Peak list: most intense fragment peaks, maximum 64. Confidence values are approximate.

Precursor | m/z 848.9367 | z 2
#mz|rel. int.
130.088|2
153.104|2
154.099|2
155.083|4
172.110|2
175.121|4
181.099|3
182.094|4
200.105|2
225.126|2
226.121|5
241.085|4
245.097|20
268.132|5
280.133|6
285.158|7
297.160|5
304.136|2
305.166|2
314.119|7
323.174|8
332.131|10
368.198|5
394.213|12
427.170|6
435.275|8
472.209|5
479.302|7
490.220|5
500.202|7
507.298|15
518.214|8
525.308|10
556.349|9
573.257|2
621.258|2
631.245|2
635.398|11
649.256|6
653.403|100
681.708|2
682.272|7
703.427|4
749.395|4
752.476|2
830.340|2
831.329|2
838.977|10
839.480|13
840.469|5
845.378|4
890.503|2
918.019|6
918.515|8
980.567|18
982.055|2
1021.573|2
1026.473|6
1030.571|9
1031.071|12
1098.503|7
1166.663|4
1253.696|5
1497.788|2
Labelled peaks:
130.088  y1-NH3
172.110  a2
182.094  b2-H2O
200.105  b2
280.133  b3-NH3
297.160  b3
314.119  int(PM[Oxidation]S-H2O)
323.174  int(PPQ)
332.131  int(PM[Oxidation]S)
394.213  int(PPQA)
427.170  b4-NH3
507.298  int(PPQAI)
518.214  int(PM[Oxidation]SW)
556.349  y5
649.256  int(PM[Oxidation]SWM)
653.403  y6
749.395  y13^2
752.476  y7
830.340  b7-H2O
831.329  b7-NH3
980.567  y9
1026.473  b9-H2O
1166.663  y10
1253.696  y11
1497.788  y13
Hits:
  QAPM[Oxidation]SWMPVPPQAIK | 0.90
Mods: oxidation on M4
Elemental formula: C77H121N19O20S2
Monoisotopic mass: 1695.8477 Da
Mass error: +6.6 ppm
Protein: Putative methyltransferase NSUN5C (NSUN5P2, Q63ZY6)
Position in protein: 42-56
Neutral mass: 1695.859 Da
Stretches of unproven order: Q1-A2, M7-P8, P11-K15

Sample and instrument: The sample was prepared from Homo sapiens. Digested with trypsin. Fragmented using HCD.